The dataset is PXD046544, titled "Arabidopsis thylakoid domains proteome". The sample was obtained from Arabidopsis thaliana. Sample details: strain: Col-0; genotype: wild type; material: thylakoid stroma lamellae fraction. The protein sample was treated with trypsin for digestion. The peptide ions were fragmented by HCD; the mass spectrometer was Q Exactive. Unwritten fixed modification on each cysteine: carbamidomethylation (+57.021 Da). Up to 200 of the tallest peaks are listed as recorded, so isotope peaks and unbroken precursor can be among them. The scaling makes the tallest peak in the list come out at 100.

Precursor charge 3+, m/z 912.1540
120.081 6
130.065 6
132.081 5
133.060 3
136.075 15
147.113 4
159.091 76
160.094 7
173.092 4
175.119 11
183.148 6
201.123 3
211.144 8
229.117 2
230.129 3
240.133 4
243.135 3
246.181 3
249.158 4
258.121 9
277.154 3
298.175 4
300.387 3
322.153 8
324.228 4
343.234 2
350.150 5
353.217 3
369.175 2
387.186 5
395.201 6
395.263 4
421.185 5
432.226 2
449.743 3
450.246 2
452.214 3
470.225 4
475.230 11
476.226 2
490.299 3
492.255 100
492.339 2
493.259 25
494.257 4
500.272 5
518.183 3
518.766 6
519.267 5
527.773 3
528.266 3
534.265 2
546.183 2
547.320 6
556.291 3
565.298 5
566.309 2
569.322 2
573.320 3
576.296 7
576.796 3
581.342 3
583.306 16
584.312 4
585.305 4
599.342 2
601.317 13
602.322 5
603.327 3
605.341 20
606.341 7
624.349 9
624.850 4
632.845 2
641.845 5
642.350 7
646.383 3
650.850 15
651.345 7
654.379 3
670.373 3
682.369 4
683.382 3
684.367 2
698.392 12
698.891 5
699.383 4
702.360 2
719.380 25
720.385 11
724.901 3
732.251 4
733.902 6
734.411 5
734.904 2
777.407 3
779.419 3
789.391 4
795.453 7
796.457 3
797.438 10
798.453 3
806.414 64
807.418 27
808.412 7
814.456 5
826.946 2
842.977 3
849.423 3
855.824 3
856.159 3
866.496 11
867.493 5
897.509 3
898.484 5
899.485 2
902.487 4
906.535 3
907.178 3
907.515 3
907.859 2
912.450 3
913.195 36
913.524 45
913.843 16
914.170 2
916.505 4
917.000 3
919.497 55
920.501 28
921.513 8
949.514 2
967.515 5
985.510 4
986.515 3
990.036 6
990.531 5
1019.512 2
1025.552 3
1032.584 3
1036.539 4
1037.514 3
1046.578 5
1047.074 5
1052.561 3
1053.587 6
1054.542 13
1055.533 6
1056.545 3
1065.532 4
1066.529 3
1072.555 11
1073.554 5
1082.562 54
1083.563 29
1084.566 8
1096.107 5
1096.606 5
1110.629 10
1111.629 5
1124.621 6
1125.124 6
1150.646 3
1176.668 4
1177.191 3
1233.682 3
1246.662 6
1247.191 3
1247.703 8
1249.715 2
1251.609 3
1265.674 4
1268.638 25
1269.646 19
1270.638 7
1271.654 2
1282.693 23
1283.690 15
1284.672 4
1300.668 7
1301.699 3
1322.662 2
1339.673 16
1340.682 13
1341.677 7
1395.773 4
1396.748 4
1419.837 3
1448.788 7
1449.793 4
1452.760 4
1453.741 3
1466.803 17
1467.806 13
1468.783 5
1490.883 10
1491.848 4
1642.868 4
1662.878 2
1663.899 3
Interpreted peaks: 175.119 y1 +R, 395.201 y3 +GY, 492.255 y4 +P, 605.341 y5 +L, 719.380 y6 +N, 806.414 y7 +S, 919.497 y8 +L, 1082.562 y9 +Y, 1268.638 y10 +W, 1339.673 y11 +A, 1452.760 y12 +I, 1662.878 y14 +PL, 500.272 b5, 601.317 b6 +T, 797.438 b8 +PV, 898.484 b9 +T, 985.510 b10 +S, 1072.555 b11 +S, 1282.693 b13 +PL, 1395.773 b14 +I, 1466.803 b15 +A, 475.230 y4-NH3, 702.360 y6-NH3, 789.391 y7-NH3, 1065.532 y9-NH3, 1251.609 y10-NH3, 1322.662 y11-NH3, 240.133 b3-H2O, 353.217 b4-H2O, 583.306 b6-H2O, 779.419 b8-H2O, 967.515 b10-H2O, 1054.542 b11-H2O, 1448.788 b15-H2O, 573.320 a6, 183.148 int(PL-CO), 201.123 int(SL), 211.144 int(PL), 230.129 int(AW-CO), 243.135 int(LE), 249.158 int(YL-CO), 258.121 int(AW), 277.154 int(YL), 298.175 int(TPV), 322.153 int(WY-CO), 324.228 int(PLI), 350.150 int(WY), 387.186 int(GSLE), 395.263 int(PLIA), 421.185 int(AWY), 581.342 int(PLIAW), 136.075 imm Y, 159.091 imm W, 160.094 imm W 13C, 493.259 y4 13C, 494.257 y4 13C2, 584.312 b6-H2O 13C, 602.322 b6 13C, 603.327 b6 13C2, 606.341 y5 13C, 720.385 y6 13C, 807.418 y7 13C, 899.485 b9 13C, 920.501 y8 13C, 986.515 b10 13C, 1066.529 y9-NH3 13C, 1073.554 b11 13C, 1083.563 y9 13C, 1084.566 y9 13C2, 1269.646 y10 13C, 1270.638 y10 13C2, 1283.690 b13 13C, 1340.682 y11 13C, 1341.677 y11 13C2, 1449.793 b15-H2O 13C, 1467.806 b15 13C
Candidates, best first:
#1 IGSLETPVTSSPLIAWYLSNLPGYR | 99%
Elemental formula: C127H196N30O37
Error: +0.9 ppm
Explained intensity: 62%
Bond coverage: 17 of 24
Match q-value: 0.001
From protein: Photosystem I reaction center subunit XI, chloroplastic (PSAL, Q9SUI4)
Taxon: Arabidopsis thaliana
Order not shown by the fragments: I1-E5, P7-V8, P12-L13, G23-Y24